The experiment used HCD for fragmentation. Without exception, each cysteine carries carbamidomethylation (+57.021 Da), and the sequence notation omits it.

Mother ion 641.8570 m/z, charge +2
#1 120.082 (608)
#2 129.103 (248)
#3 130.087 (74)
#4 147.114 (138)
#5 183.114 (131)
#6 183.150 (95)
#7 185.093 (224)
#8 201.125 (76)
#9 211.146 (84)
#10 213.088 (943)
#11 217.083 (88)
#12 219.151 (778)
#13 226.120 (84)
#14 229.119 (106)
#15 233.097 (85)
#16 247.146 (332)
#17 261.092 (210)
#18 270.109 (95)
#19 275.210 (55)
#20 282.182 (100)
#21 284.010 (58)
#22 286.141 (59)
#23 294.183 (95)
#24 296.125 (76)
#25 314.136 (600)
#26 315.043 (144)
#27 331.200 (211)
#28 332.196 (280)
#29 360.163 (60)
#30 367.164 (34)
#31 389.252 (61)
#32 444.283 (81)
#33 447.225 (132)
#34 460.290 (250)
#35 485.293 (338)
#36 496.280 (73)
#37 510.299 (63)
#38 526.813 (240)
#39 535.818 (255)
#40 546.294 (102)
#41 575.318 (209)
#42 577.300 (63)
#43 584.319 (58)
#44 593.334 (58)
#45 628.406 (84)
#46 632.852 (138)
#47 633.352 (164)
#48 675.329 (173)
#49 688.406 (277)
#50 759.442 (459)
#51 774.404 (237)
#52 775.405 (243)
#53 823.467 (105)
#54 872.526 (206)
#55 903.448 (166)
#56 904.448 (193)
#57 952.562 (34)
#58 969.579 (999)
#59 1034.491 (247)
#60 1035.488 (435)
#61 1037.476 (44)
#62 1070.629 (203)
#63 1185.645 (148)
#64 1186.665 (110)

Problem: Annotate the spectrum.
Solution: 147.114 = y1 +K; 275.210 = y2 +K; 389.252 = y3 +N; 460.290 = y4 +A; 575.318 = y5 +D; 688.406 = y6 +L; 759.442 = y7 +A; 872.526 = y8 +L; 969.579 = y9 +P; 485.293 = y9²⁺; 1070.629 = y10 +T; 535.818 = y10²⁺; 1185.645 = y11 +D; 593.334 = y11²⁺; 213.088 = b2 +PD; 314.136 = b3 +T; 129.103 = y1-H2O; 130.087 = y1-NH3; 526.813 = y10-H2O²⁺; 296.125 = b3-H2O; 577.300 = b6-H2O; 185.093 = a2; 286.141 = a3; 632.852 = parent-H2O²⁺; 183.150 = int. PL-CO; 201.125 = int. LD-CO; 211.146 = int. PL; 217.083 = int. DT; 229.119 = int. LD; 282.182 = int. PLA; 510.299 = int. PLALD; 633.352 = parent-H2O²⁺ isotope

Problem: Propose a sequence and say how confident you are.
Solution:
#1 PDTPLALDANKK - 0.99

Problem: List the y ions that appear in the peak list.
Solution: y1, y2, y3, y4, y5, y6, y7, y8, y9, y10 and y11.